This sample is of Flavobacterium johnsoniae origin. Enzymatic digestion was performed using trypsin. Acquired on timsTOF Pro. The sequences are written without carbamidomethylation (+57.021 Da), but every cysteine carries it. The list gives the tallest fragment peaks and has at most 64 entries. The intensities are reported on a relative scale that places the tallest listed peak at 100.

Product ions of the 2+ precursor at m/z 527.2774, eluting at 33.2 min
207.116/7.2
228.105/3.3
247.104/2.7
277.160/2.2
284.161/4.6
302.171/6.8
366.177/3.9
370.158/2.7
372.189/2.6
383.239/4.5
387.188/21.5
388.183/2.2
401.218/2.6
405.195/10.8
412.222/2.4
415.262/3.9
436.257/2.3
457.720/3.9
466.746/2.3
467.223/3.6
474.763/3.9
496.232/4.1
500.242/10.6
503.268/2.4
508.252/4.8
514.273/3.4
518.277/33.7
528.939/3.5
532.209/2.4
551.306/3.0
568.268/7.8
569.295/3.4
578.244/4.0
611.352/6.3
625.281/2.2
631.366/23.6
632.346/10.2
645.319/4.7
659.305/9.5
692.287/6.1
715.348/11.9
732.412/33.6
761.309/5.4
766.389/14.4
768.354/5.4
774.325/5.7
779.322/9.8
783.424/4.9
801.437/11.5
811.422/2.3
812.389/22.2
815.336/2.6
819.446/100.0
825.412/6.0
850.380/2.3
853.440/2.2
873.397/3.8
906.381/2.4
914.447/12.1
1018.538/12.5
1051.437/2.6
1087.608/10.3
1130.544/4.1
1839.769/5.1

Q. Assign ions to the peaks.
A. 207.116 a_2, 284.161 int(STI-H2O), 302.171 int(STI), 387.188 y_3-H2O, 401.218 y_7-H2O 2+, 405.195 y_3, 474.763 y_8-H2O 2+, 518.277 y_4, 631.366 y_5, 732.412 y_6, 801.437 y_7-H2O, 819.446 y_7

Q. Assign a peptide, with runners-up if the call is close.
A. SFSTILEEK (confident)

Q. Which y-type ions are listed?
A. y3, y4, y5, y6 and y7.